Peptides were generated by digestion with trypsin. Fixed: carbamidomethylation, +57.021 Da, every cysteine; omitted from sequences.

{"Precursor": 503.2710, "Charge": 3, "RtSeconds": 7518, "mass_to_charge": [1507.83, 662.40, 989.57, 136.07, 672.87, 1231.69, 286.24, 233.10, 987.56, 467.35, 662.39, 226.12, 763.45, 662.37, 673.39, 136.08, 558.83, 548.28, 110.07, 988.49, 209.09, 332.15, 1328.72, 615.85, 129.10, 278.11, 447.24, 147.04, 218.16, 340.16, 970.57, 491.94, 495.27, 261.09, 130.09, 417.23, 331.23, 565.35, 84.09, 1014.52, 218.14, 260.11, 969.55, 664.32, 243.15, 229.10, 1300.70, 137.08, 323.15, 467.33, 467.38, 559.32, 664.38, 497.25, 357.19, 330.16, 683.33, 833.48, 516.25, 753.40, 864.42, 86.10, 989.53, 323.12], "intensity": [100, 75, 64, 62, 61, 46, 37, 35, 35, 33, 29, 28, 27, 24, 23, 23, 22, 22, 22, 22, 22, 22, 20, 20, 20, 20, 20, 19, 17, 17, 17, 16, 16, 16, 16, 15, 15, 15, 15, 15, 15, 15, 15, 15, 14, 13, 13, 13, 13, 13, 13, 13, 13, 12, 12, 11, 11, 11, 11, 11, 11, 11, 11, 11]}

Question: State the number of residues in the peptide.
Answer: The peptide has 13 residues.

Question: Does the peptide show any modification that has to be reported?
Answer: Modifications to report: none.

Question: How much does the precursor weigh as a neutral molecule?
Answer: 1506.791 Da, calculated as (m/z − 1.00728) × 3.

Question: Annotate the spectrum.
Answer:
m/z 218.14: y_2 +AK
m/z 331.23: y_3 +I
m/z 565.35: y_5 +AY
m/z 662.39: y_6 +P
m/z 763.45: y_7 +T
m/z 558.83: y_10²⁺ +KPQ
m/z 615.85: y_11²⁺ +N
m/z 672.87: y_12²⁺ +N
m/z 278.11: b_2 +YN
m/z 1014.52: b_9
m/z 130.09: y_1-NH3
m/z 970.57: y_9-H2O
m/z 664.38: y_12-NH3²⁺
m/z 260.11: b_2-H2O
m/z 261.09: b_2-NH3
m/z 136.07: a_1
m/z 497.25: p-H2O³⁺
m/z 357.19: int. NNK
m/z 86.10: imm. L/I

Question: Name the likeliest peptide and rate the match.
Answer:
1. YNNKPQTPAYIAK [confident, 99%]